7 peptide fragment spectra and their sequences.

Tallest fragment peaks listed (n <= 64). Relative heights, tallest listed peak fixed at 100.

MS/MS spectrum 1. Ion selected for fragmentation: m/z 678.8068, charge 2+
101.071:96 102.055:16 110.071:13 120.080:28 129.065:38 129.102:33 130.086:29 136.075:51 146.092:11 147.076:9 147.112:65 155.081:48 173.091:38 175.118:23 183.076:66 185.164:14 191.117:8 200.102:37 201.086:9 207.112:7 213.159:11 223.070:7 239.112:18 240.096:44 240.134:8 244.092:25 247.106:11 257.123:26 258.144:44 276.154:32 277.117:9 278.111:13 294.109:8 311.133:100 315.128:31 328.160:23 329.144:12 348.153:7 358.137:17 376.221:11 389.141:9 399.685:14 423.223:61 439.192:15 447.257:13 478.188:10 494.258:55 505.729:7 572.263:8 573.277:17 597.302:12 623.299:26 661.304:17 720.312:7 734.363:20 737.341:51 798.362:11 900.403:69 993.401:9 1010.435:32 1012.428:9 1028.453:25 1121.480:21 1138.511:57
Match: EAQQYNEAFEK [near certain, 99%]
Modified residues: none
Calculated mass: 1355.5994 Da
Mass error: -0.2 ppm
Fragment matches:
101.071 96 Q immonium
102.055 16 a1
110.071 13 unknown
120.080 28 F immonium
129.065 38 unknown
129.102 33 y1-H2O
130.086 29 y1-NH3
136.075 51 Y immonium
146.092 11 unknown
147.076 9 unknown
147.112 65 y1
155.081 48 unknown
173.091 38 a2
175.118 23 unknown
183.076 66 b2-H2O
185.164 14 unknown
191.117 8 unknown
200.102 37 int(AQ)
201.086 9 b2
207.112 7 unknown
213.159 11 unknown
223.070 7 unknown
239.112 18 unknown
240.096 44 unknown
240.134 8 unknown
244.092 25 int(NE)
247.106 11 unknown
257.123 26 int(QQ)
258.144 44 y2-H2O
276.154 32 y2
277.117 9 int(FE)
278.111 13 int(YN)
294.109 8 unknown
311.133 100 b3-H2O
315.128 31 int(NEA)
328.160 23 int(AQQ)
329.144 12 b3
348.153 7 int(EAF)
358.137 17 unknown
376.221 11 unknown
389.141 9 unknown
399.685 14 unknown
423.223 61 y3
439.192 15 b4-H2O
447.257 13 unknown
478.188 10 int(YNEA)
494.258 55 y4
505.729 7 y8-H2O²⁺
572.263 8 unknown
573.277 17 unknown
597.302 12 unknown
623.299 26 y5
661.304 17 unknown
720.312 7 y6-NH3
734.363 20 unknown
737.341 51 y6
798.362 11 unknown
900.403 69 y7
993.401 9 unknown
1010.435 32 unknown
1012.428 9 unknown
1028.453 25 y8
1121.480 21 unknown
1138.511 57 y9-H2O

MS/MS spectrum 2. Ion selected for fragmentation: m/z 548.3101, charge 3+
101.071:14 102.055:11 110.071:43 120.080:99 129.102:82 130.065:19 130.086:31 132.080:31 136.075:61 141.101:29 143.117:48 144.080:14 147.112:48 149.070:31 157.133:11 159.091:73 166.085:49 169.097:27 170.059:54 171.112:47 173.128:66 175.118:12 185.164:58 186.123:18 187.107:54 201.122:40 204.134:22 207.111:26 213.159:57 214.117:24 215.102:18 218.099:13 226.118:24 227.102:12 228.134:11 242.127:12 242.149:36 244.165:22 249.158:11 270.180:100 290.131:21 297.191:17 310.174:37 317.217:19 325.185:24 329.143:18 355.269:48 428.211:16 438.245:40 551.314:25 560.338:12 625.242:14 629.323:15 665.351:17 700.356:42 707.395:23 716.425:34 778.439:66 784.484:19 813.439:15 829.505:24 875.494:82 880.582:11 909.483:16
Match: GAIVDVNVPAGVIQYK [very likely, 90%]
Modified residues: none
Calculated mass: 1641.9090 Da
Mass error: -0.3 ppm
Fragment matches:
101.071 14 a2
102.055 11 unknown
110.071 43 unknown
120.080 99 unknown
129.102 82 y1-H2O
130.065 19 unknown
130.086 31 y1-NH3
132.080 31 unknown
136.075 61 Y immonium
141.101 29 unknown
143.117 48 unknown
144.080 14 unknown
147.112 48 y1
149.070 31 unknown
157.133 11 unknown
159.091 73 unknown
166.085 49 unknown
169.097 27 unknown
170.059 54 unknown
171.112 47 unknown
173.128 66 unknown
175.118 12 unknown
185.164 58 unknown
186.123 18 unknown
187.107 54 unknown
201.122 40 unknown
204.134 22 unknown
207.111 26 unknown
213.159 57 unknown
214.117 24 unknown
215.102 18 unknown
218.099 13 unknown
226.118 24 int(PAG)
227.102 12 unknown
228.134 11 int(AGV)
242.127 12 unknown
242.149 36 b3
244.165 22 unknown
249.158 11 unknown
270.180 100 int(GVI)
290.131 21 unknown
297.191 17 unknown
310.174 37 y2
317.217 19 unknown
325.185 24 int(VPAG)
329.143 18 int(DVN)
355.269 48 unknown
428.211 16 int(VDVN)
438.245 40 y8²⁺
551.314 25 y4
560.338 12 unknown
625.242 14 unknown
629.323 15 unknown
665.351 17 unknown
700.356 42 unknown
707.395 23 y6
716.425 34 unknown
778.439 66 y7
784.484 19 unknown
813.439 15 unknown
829.505 24 unknown
875.494 82 y8
880.582 11 unknown
909.483 16 unknown

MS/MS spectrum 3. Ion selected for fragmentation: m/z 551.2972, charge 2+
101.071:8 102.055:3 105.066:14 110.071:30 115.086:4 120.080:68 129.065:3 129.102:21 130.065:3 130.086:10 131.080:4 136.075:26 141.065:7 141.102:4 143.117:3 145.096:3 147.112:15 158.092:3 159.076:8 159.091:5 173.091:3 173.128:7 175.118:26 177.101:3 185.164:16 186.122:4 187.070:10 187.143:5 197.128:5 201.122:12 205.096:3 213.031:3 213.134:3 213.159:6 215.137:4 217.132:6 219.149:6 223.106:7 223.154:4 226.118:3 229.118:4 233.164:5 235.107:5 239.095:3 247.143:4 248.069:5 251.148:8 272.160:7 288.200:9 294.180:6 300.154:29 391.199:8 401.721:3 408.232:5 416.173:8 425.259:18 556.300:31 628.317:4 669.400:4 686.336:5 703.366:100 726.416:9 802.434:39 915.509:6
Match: ADIVFMHLR [near certain, 99%]
Modified residues: none
Calculated mass: 1100.5801 Da
Mass error: -0.2 ppm
Fragment matches:
101.071 8 unknown
102.055 3 unknown
105.066 14 unknown
110.071 30 H immonium
115.086 4 unknown
120.080 68 F immonium
129.065 3 unknown
129.102 21 unknown
130.065 3 unknown
130.086 10 unknown
131.080 4 unknown
136.075 26 unknown
141.065 7 unknown
141.102 4 unknown
143.117 3 unknown
145.096 3 unknown
147.112 15 unknown
158.092 3 y1-NH3
159.076 8 a2
159.091 5 unknown
173.091 3 unknown
173.128 7 unknown
175.118 26 y1
177.101 3 unknown
185.164 16 int(IV-CO)
186.122 4 unknown
187.070 10 b2
187.143 5 unknown
197.128 5 unknown
201.122 12 int(DI-CO)
205.096 3 unknown
213.031 3 unknown
213.134 3 unknown
213.159 6 int(IV)
215.137 4 unknown
217.132 6 unknown
219.149 6 int(VF-CO)
223.106 7 unknown
223.154 4 int(HL-CO)
226.118 3 unknown
229.118 4 int(DI)
233.164 5 unknown
235.107 5 unknown
239.095 3 unknown
247.143 4 int(VF)
248.069 5 unknown
251.148 8 int(HL)
272.160 7 a3
288.200 9 y2
294.180 6 unknown
300.154 29 b3
391.199 8 unknown
401.721 3 y6²⁺
408.232 5 y3-NH3
416.173 8 int(FMH)
425.259 18 y3
556.300 31 y4
628.317 4 unknown
669.400 4 unknown
686.336 5 y5-NH3
703.366 100 y5
726.416 9 unknown
802.434 39 y6
915.509 6 y7

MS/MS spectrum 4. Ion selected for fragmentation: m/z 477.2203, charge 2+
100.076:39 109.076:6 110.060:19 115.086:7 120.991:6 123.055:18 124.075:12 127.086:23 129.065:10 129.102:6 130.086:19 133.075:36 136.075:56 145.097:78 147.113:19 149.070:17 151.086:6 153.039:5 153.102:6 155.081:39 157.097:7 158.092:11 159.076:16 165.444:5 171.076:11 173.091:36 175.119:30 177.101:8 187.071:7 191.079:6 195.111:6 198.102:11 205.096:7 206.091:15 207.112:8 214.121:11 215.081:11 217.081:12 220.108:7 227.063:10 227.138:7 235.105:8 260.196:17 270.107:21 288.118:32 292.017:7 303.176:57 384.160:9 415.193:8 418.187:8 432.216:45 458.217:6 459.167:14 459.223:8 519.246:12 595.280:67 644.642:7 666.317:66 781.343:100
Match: ATDAYEGAR [near certain, 99%]
Modified residues: none
Calculated mass: 952.4250 Da
Mass error: +1.1 ppm
Fragment matches:
100.076 39 unknown
109.076 6 unknown
110.060 19 unknown
115.086 7 unknown
120.991 6 unknown
123.055 18 unknown
124.075 12 unknown
127.086 23 unknown
129.065 10 int(GA)
129.102 6 unknown
130.086 19 unknown
133.075 36 unknown
136.075 56 Y immonium
145.097 78 a2
147.113 19 unknown
149.070 17 unknown
151.086 6 unknown
153.039 5 unknown
153.102 6 unknown
155.081 39 b2-H2O
157.097 7 unknown
158.092 11 y1-NH3
159.076 16 int(DA-CO)
165.444 5 unknown
171.076 11 unknown
173.091 36 b2
175.119 30 y1
177.101 8 unknown
187.071 7 int(DA)
191.079 6 unknown
195.111 6 unknown
198.102 11 unknown
205.096 7 unknown
206.091 15 unknown
207.112 8 int(AY-CO)
214.121 11 unknown
215.081 11 unknown
217.081 12 int(TD)
220.108 7 unknown
227.063 10 unknown
227.138 7 unknown
235.105 8 int(AY)
260.196 17 unknown
270.107 21 b3-H2O
288.118 32 b3
292.017 7 unknown
303.176 57 y3
384.160 9 unknown
415.193 8 y4-NH3
418.187 8 unknown
432.216 45 y4
458.217 6 unknown
459.167 14 unknown
459.223 8 unknown
519.246 12 unknown
595.280 67 y5
644.642 7 unknown
666.317 66 y6
781.343 100 y7

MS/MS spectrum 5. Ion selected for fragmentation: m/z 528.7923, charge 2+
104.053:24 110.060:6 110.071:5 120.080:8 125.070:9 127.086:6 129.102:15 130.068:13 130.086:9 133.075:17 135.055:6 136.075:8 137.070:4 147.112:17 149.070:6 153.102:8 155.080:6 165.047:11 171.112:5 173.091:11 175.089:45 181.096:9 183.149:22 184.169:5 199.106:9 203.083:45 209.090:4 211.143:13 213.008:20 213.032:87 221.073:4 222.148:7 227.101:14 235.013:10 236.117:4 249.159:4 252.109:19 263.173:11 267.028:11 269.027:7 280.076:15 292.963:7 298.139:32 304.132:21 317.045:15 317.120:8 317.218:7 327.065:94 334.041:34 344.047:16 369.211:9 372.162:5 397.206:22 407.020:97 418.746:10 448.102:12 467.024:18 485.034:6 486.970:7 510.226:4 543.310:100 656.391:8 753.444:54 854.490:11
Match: MATPIPEAVK [near certain, 99%]
Modified residues: none
Calculated mass: 1055.5685 Da
Mass error: +1.4 ppm
Fragment matches:
104.053 24 M immonium
110.060 6 unknown
110.071 5 unknown
120.080 8 unknown
125.070 9 unknown
127.086 6 unknown
129.102 15 y1-H2O
130.068 13 unknown
130.086 9 y1-NH3
133.075 17 unknown
135.055 6 unknown
136.075 8 unknown
137.070 4 unknown
147.112 17 y1
149.070 6 unknown
153.102 8 unknown
155.080 6 unknown
165.047 11 unknown
171.112 5 unknown
173.091 11 unknown
175.089 45 a2
181.096 9 unknown
183.149 22 unknown
184.169 5 unknown
199.106 9 unknown
203.083 45 b2
209.090 4 unknown
211.143 13 unknown
213.008 20 unknown
213.032 87 unknown
221.073 4 unknown
222.148 7 unknown
227.101 14 unknown
235.013 10 unknown
236.117 4 unknown
249.159 4 unknown
252.109 19 unknown
263.173 11 unknown
267.028 11 unknown
269.027 7 unknown
280.076 15 unknown
292.963 7 unknown
298.139 32 int(PEA)
304.132 21 b3
317.045 15 unknown
317.120 8 unknown
317.218 7 y3
327.065 94 unknown
334.041 34 unknown
344.047 16 unknown
369.211 9 unknown
372.162 5 unknown
397.206 22 int(PEAV)
407.020 97 unknown
418.746 10 y8-H2O²⁺
448.102 12 unknown
467.024 18 unknown
485.034 6 unknown
486.970 7 unknown
510.226 4 unknown
543.310 100 y5
656.391 8 y6
753.444 54 y7
854.490 11 y8

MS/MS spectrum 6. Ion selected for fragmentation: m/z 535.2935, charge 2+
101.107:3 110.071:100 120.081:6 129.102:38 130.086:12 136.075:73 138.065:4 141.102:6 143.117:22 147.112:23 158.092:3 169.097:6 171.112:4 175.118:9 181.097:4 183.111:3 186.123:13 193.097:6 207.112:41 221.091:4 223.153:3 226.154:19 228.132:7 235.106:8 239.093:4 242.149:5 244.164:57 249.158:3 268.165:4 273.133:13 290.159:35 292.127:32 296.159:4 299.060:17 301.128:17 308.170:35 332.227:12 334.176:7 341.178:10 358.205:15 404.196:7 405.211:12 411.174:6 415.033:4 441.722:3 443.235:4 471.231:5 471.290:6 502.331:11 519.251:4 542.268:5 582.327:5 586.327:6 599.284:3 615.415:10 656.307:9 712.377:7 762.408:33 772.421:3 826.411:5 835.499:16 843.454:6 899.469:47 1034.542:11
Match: GLHYQLNPK [near certain, 99%]
Modified residues: none
Calculated mass: 1068.5716 Da
Mass error: +0.8 ppm
Fragment matches:
101.107 3 K immonium
110.071 100 H immonium
120.081 6 unknown
129.102 38 y1-H2O
130.086 12 y1-NH3
136.075 73 Y immonium
138.065 4 unknown
141.102 6 unknown
143.117 22 a2
147.112 23 y1
158.092 3 unknown
169.097 6 unknown
171.112 4 b2
175.118 9 unknown
181.097 4 unknown
183.111 3 unknown
186.123 13 unknown
193.097 6 unknown
207.112 41 unknown
221.091 4 unknown
223.153 3 unknown
226.154 19 y2-H2O
228.132 7 int(LN)
235.106 8 unknown
239.093 4 unknown
242.149 5 int(QL)
244.164 57 y2
249.158 3 unknown
268.165 4 unknown
273.133 13 int(HY-CO)
290.159 35 b3-H2O
292.127 32 int(YQ)
296.159 4 unknown
299.060 17 unknown
301.128 17 int(HY)
308.170 35 b3
332.227 12 unknown
334.176 7 unknown
341.178 10 y3-NH3
358.205 15 y3
404.196 7 unknown
405.211 12 int(YQL)
411.174 6 unknown
415.033 4 unknown
441.722 3 y7-NH3²⁺
443.235 4 a4
471.231 5 b4
471.290 6 y4
502.331 11 unknown
519.251 4 int(YQLN)
542.268 5 int(LHYQ)
582.327 5 y5-NH3
586.327 6 unknown
599.284 3 b5
615.415 10 unknown
656.307 9 unknown
712.377 7 b6
762.408 33 y6
772.421 3 unknown
826.411 5 b7
835.499 16 unknown
843.454 6 unknown
899.469 47 y7
1034.542 11 unknown

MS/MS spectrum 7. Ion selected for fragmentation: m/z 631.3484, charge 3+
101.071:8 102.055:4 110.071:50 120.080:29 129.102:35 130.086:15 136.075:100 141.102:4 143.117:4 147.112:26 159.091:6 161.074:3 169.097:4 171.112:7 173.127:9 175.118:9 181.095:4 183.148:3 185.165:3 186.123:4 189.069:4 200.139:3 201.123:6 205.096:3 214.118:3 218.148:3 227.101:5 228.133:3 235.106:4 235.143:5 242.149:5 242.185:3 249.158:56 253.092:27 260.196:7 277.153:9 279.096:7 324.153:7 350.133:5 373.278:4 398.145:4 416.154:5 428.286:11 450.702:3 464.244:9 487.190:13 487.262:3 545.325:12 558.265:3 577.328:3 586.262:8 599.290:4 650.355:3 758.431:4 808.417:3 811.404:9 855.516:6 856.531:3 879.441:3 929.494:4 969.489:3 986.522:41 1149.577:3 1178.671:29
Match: HDYAVKPPEPTVLNALK [near certain, 99%]
Modified residues: none
Calculated mass: 1891.0203 Da
Mass error: +1.6 ppm
Fragment matches:
101.071 8 unknown
102.055 4 E immonium
110.071 50 H immonium
120.080 29 unknown
129.102 35 y1-H2O
130.086 15 y1-NH3
136.075 100 Y immonium
141.102 4 unknown
143.117 4 int(AV-CO)
147.112 26 y1
159.091 6 unknown
161.074 3 unknown
169.097 4 unknown
171.112 7 int(AV)
173.127 9 int(TV-CO)
175.118 9 unknown
181.095 4 unknown
183.148 3 unknown
185.165 3 unknown
186.123 4 unknown
189.069 4 unknown
200.139 3 int(LN-CO)
201.123 6 int(TV)
205.096 3 unknown
214.118 3 unknown
218.148 3 unknown
227.101 5 int(PE)
228.133 3 int(LN)
235.106 4 int(YA)
235.143 5 unknown
242.149 5 unknown
242.185 3 y2-H2O
249.158 56 unknown
253.092 27 b2
260.196 7 y2
277.153 9 unknown
279.096 7 int(DY)
324.153 7 int(PPE)
350.133 5 int(DYA)
373.278 4 unknown
398.145 4 b3-H2O
416.154 5 b3
428.286 11 unknown
450.702 3 unknown
464.244 9 unknown
487.190 13 b4
487.262 3 unknown
545.325 12 unknown
558.265 3 a5
577.328 3 unknown
586.262 8 b5
599.290 4 unknown
650.355 3 unknown
758.431 4 unknown
808.417 3 unknown
811.404 9 b7
855.516 6 y8
856.531 3 unknown
879.441 3 unknown
929.494 4 unknown
969.489 3 unknown
986.522 41 unknown
1149.577 3 unknown
1178.671 29 y11

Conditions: Proteins were subjected to digestion with trypsin. The data come from Q Exactive. Multiply charged fragments may be listed at their singly charged m/z, since the data were charge-deconvoluted.